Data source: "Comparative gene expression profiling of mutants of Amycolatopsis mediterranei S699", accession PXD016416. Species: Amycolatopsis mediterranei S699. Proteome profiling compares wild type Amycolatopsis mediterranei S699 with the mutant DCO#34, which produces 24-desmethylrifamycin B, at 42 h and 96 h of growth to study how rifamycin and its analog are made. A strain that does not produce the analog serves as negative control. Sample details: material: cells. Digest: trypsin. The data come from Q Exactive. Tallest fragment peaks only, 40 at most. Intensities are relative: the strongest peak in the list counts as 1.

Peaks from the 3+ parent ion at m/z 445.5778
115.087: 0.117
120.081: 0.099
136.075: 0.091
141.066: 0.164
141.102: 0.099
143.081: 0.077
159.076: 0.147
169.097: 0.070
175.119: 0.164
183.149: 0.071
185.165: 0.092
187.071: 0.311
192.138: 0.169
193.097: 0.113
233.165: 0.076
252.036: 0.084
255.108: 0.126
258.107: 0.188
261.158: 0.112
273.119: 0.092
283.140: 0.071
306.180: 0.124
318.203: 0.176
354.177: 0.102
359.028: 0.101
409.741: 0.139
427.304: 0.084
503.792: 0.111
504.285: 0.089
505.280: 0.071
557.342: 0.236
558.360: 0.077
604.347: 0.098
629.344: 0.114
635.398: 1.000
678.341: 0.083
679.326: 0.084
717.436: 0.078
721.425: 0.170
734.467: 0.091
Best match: ADAAGGGTVPHLLR (strong, 90%)
Mods: none
Calculated mass: 1333.7102 Da
Bonds covered: 6 of 13
Protein match: 6-deoxyerythronolide-B synthase (RAM_03165, A0A9R0NR65)
Position in protein: 1568-1581
Order taken from the database: A1-D2, G5-T8, P10-L13
Fragment assignments: 175.119 y1 | 635.398 y5 | 318.203 y5++ | 734.467 y6 | 503.792 y10++ | 187.071 b2 | 258.107 b3 | 717.436 y6-NH3 | 159.076 a2 | 115.087 internal-AA-CO | 143.081 internal-AA | 273.119 internal-GGGT